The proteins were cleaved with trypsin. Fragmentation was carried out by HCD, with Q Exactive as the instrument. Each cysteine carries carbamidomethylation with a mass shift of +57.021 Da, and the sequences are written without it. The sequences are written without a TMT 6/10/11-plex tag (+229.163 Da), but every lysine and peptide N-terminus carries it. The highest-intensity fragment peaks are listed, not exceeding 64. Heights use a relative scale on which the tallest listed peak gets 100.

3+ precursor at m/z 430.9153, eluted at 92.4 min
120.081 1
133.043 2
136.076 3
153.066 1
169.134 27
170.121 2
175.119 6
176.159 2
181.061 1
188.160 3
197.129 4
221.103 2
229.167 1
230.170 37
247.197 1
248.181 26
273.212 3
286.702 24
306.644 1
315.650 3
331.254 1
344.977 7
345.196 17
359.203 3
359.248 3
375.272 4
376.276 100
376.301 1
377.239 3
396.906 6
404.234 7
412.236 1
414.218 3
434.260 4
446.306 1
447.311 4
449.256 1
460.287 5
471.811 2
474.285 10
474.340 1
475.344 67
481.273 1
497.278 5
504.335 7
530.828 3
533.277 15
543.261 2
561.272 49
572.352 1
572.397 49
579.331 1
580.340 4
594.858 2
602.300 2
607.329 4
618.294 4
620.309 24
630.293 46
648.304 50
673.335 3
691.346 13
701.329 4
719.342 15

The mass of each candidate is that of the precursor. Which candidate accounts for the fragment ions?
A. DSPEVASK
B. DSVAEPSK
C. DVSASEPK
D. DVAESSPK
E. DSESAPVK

Option E: DSESAPVK. b and y ion matches: 2 for A, 2 for B, 2 for C, 2 for D and 8 for E.

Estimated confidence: very high, 99%
Assignments:
* 376.276 = y1
* 475.344 = y2
* 648.304 = b4
* 572.397 = y3
* 561.272 = b3
* 630.293 = b4-H2O
* 230.170 = tag ion
* 169.134 = int(PV-CO)
* 620.309 = a4
* 286.702 = y3(2+)
* 345.196 = b1
* 719.342 = b5
* 533.277 = a3
* 691.346 = a5
* 404.234 = a2
* 701.329 = b5-H2O
* 197.129 = int(PV)
* 359.248 = y1-NH3
* 414.218 = b2-H2O
* 543.261 = b3-H2O